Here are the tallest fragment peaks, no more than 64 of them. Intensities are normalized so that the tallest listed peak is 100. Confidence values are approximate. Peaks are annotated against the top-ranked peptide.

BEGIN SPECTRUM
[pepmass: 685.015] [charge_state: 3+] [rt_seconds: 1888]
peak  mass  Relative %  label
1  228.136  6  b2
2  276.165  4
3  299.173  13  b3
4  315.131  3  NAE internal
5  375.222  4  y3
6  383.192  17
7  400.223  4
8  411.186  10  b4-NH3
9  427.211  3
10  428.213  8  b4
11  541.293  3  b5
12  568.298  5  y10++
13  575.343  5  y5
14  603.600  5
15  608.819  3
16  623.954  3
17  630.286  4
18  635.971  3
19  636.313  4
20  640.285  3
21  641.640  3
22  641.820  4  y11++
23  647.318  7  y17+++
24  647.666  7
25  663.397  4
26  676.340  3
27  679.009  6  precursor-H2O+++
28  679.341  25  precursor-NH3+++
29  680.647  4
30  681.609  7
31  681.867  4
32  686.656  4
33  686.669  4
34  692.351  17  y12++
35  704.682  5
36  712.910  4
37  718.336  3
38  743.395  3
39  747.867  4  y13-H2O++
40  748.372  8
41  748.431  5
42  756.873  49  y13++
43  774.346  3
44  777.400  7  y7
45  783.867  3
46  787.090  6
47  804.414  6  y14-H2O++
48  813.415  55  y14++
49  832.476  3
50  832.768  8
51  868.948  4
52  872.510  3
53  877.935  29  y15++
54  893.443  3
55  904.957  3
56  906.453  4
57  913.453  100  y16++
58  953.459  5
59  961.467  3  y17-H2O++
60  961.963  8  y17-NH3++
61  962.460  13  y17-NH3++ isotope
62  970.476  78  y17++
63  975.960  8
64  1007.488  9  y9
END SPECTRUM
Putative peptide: INAEIETFKTESDSLVEK (firm)
Mods: none; Formula: C89H145N21O34; Backbone bonds with an ion: 12 of 17; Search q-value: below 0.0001; Observed mass: 2052.023 Da

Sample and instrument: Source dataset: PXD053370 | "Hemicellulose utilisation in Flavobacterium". Species of origin: Flavobacterium sp. F52. Sample conditions: strain: DSM2064 (UW101); material: whole cells; medium: minimal A medium with xyloglucan. Cleaved with trypsin. The spectra were recorded on Orbitrap Fusion.